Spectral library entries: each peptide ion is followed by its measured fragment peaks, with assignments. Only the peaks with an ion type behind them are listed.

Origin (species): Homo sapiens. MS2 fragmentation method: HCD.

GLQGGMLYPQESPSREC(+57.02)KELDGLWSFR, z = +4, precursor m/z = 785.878
101.071 18 immonium Q
102.056 16 immonium E
120.081 38 immonium F
136.076 43 immonium Y
143.118 11 a2
158.092 11 y1-NH3
159.092 27 immonium W
175.119 44 y1
198.124 9 PQ-CO internal
215.139 30 EL-CO internal
225.123 18 EL-H2O internal
226.119 30 PQ internal
242.149 19 LQ internal
243.134 13 EL internal
355.162 14 PQE internal
409.220 21 y3
595.300 50 y4
708.375 10 y5
765.404 100 y6
774.369 12 y19³⁺
880.433 44 y7
940.458 23 y15²⁺
975.463 14 y16-NH3²⁺
983.980 24 y16²⁺
993.511 26 y8
1048.505 21 y17²⁺
1104.009 11 y18-NH3²⁺
1112.524 13 y18²⁺
1122.559 12 y9
1152.547 19 y19-NH3²⁺
1161.053 72 y19²⁺
Match confidence: almost certain, 99%

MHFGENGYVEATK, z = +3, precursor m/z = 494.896
110.072 12 immonium H
120.082 14 immonium F
129.103 26 y1-H2O
130.087 11 y1-NH3
136.076 80 immonium Y
147.113 23 y1
172.072 7 NG internal
173.093 3 AT internal
201.124 10 VE-CO internal
205.098 5 FG internal
229.119 16 VE internal
230.151 14 y2-H2O
248.162 28 y2
269.108 49 b2
285.136 10 HF internal
300.158 6 VEA internal
301.189 8 y3-H2O
319.199 43 y3
334.140 3 FGE internal
398.165 3 b3-H2O
416.178 15 b3
430.232 32 y4-H2O
448.185 3 FGEN internal
448.242 52 y4
471.201 3 HFGE internal
529.303 7 y5-H2O
547.311 100 y5
574.244 3 a5
602.245 8 b5
710.376 15 y6
755.293 8 b7-H2O
767.400 8 y7
773.306 26 b7
919.347 10 b8-NH3
936.379 5 b8
Match confidence: almost certain, 99%

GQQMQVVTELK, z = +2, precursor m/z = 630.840
129.104 8 y1-H2O
130.088 12 y1-NH3
147.115 20 y1
169.063 73 b2-NH3
186.089 100 b2
260.199 20 y2
314.150 51 b3
490.295 55 y4
589.363 51 y5
688.431 23 y6
816.502 27 y7
947.535 86 y8
1058.583 22 y9-NH3
1075.590 48 y9
Match confidence: almost certain, 99%

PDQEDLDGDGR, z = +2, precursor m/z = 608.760
158.093 9 y1-NH3
175.120 16 y1
185.093 33 a2
195.078 5 b2-H2O
213.089 49 b2
215.115 5 y2-NH3
216.100 7 DQ-CO internal
230.115 11 QE-CO internal
232.142 100 y2
244.095 10 DQ internal
258.110 7 QE internal
313.154 8 a3
341.148 36 b3
373.137 7 DQE internal
404.191 65 y4
442.196 5 a4
470.192 18 b4
493.718 13 y9-H2O²⁺
519.219 43 y5
567.208 5 b5-H2O
585.220 19 b5
599.758 6 precursor-H2O²⁺
600.247 12 precursor-NH3²⁺
632.305 53 y6
747.331 67 y7
813.336 7 b7
858.368 12 y8-H2O
876.376 49 y8
986.417 12 y9-H2O
987.409 30 y9-NH3
1004.435 44 y9
1102.431 7 y10-NH3
1119.463 71 y10
Match confidence: almost certain, 99%

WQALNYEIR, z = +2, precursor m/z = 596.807
101.071 5 immonium Q
102.055 4 immonium E
136.076 7 immonium Y
159.092 91 immonium W
175.119 17 y1
271.176 4 y2-NH3
287.150 4 a2
288.203 17 y2
298.118 25 b2-NH3
315.145 18 b2
386.181 7 b3
417.245 4 y3
494.764 4 y8-H2O²⁺
580.313 7 y4
694.351 19 y5
807.435 23 y6
878.472 100 y7
989.505 43 y8-NH3
1006.531 20 y8
Match confidence: almost certain, 99%